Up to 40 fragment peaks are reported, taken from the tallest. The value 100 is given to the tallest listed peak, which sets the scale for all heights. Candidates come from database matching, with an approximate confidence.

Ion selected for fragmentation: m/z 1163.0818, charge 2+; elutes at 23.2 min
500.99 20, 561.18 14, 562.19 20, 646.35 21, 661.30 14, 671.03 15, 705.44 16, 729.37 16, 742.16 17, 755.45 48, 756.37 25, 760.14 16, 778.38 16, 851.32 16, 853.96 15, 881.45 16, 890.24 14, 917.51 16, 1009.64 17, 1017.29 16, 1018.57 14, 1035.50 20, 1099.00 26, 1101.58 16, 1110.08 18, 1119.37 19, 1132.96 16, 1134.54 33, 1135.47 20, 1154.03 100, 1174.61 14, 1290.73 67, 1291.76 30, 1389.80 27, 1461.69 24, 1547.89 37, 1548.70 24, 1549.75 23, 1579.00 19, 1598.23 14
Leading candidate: KYSQGN(deam)VSAVGVTYDGHTALTR
Assignment confidence: 0.45
Could also be: KYSQ(deam)GNVSAVGVTYDGHTALTR (0.35)
Positional isomers that this scan does not fully resolve.
Precursor neutral mass: 2324.149 Da
Peak identities under the best match: {"y(7)": 755.45, "y(10)": 1134.54, "y(12)": 1290.73, "y(13)": 1389.80, "y(15)": 1547.89, "y(17)^2": 881.45, "y(21)^2": 1099.00, "b(7)": 778.38, "b(10)": 1035.50, "b(6)-18": 661.30, "b(10)-17": 1018.57, "b(12)-17": 1174.61, "parent-18^2": 1154.03, "y(7) M+1": 756.37, "y(10) M+1": 1135.47, "y(12) M+1": 1291.76, "y(15) M+1": 1548.70}

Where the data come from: enzyme=trypsin. The measurements used Orbitrap Fusion Lumos as the mass spectrometer and HCD for fragmentation. Fragments were measured at unit resolution, so match them within 0.5 m/z.